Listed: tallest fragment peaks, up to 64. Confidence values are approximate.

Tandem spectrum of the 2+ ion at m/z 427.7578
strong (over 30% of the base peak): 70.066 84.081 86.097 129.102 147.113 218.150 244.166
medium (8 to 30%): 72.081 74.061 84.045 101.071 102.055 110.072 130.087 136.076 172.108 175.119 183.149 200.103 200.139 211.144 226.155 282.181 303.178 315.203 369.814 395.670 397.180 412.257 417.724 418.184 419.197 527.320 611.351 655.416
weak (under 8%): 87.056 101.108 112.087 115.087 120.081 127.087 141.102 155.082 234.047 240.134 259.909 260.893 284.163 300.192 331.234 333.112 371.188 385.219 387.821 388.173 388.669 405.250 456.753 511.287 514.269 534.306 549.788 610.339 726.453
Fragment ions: 147.11 = y1 +K, 244.17 = y2 +P, 527.32 = y5 +PSV, 655.42 = y6 +K, 726.45 = y7 +A, 200.10 = b2 +(cam)-AA, 611.35 = b6, 129.10 = y1-H2O, 130.09 = y1-NH3, 226.16 = y2-H2O, 412.26 = y4-H2O, 101.07 = a1, 172.11 = a2, 284.16 = internal PSV, 70.07 = P immonium, 72.08 = V immonium, 84.08 = K-NH3 immonium, 101.11 = K immonium
Top hit: (cam)-AAKPSVPK, probability 85%; alternatively none of these, probability 15%
Chemical formula: C38H67N11O11
Precursor mass error: -1.3 ppm
Intensity explained: 53%
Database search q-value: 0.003
Protein match: Histone H1.10 (H1-10, Q92522)
Organism: Homo sapiens

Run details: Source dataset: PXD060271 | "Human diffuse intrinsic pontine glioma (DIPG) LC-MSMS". Organism(s): Homo sapiens. Protease: trypsin. Run on Q Exactive HF, fragmented with HCD.